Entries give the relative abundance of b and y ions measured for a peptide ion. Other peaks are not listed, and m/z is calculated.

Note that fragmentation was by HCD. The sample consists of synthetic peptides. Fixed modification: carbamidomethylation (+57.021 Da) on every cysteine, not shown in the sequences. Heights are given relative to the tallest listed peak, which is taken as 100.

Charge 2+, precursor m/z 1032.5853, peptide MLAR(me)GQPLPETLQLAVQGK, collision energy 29
- "204.134","29" (y2)
- "332.193","68" (y3)
- "431.261","58" (y4)
- "502.298","44" (y5)
- "604.826","13" (b11²⁺)
- "615.382","28" (y6)
- "661.368","15" (b12²⁺)
- "671.366","35" (b6)
- "725.398","53" (b13²⁺)
- "743.441","13" (y7)
- "781.940","47" (b14²⁺)
- "817.458","31" (b15²⁺)
- "881.503","100" (b8)
- "931.022","9" (b17²⁺)
- "1107.598","14" (b10)
- "1183.668","31" (y11)
- "1321.730","31" (b12)
- "1393.805","13" (y13)
- "1562.872","35" (b14)
- "1633.909","34" (b15)
- "1732.978","41" (b16)

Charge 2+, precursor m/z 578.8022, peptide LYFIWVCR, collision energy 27
- "175.119","2" (y1)
- "277.155","50" (b2)
- "335.150","7" (y2)
- "424.223","28" (b3)
- "434.218","18" (y3)
- "440.729","3" (y6²⁺)
- "537.307","3" (b4)
- "620.297","75" (y4)
- "723.386","2" (b5)
- "733.381","45" (y5)
- "880.450","100" (y6)
- "1043.513","11" (y7)

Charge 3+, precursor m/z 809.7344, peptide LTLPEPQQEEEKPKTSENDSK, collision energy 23
- "215.139","8" (b2)
- "234.145","5" (y2)
- "328.223","1" (b3)
- "554.318","2" (b5)
- "567.293","1" (y10²⁺)
- "631.815","1" (y11²⁺)
- "937.442","28" (y16²⁺)
- "1001.964","6" (y17²⁺)
- "1005.485","2" (y9)
- "1050.490","100" (y18²⁺)
- "1097.529","4" (b19²⁺)
- "1107.032","10" (y19²⁺)
- "1157.556","2" (y20²⁺)